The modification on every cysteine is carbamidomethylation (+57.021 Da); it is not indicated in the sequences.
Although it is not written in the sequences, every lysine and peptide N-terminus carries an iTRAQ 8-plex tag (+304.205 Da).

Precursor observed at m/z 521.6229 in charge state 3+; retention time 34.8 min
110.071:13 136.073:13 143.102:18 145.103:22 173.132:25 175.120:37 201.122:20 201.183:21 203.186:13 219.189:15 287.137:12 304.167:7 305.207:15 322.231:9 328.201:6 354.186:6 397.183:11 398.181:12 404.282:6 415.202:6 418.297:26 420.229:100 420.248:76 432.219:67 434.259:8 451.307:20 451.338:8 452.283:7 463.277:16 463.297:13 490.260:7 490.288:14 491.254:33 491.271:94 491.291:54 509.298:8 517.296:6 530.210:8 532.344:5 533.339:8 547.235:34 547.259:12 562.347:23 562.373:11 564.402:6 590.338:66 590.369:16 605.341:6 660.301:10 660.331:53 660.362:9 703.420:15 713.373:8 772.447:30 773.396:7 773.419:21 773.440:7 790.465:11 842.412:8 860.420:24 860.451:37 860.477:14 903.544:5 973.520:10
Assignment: DAVISLIDQER
Confidence: 0.50
Could also be: DAVISIIDQER (prob. 0.50)
Measured neutral mass: 1561.847 Da
Fragment annotation for the leading candidate: {"y1": 175.120, "y2": 304.167, "y3": 432.219, "y4": 547.259, "y5": 660.331, "y6": 773.419, "y7": 860.451, "y8": 973.520, "b1": 420.248, "b2": 491.271, "b3": 590.338, "b4": 703.420, "b5": 790.465, "b6": 903.544, "y2-NH3": 287.137, "y3-NH3": 415.202, "y4-NH3": 530.210, "y7-H2O": 842.412, "b5-H2O": 772.447, "a2": 463.277, "a3": 562.347, "int IS-CO": 173.132, "int IS": 201.122, "b5-H2O M+1": 773.440}

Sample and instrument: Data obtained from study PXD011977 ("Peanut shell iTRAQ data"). The material is from Arachis hypogaea. Experimental condition: run type: fraction series; material: shell; extract: high-pH reversed-phase peptide fraction; itraq channels: mixed treatment conditions. Enzyme used for proteolysis: trypsin. Acquired on TripleTOF 5600.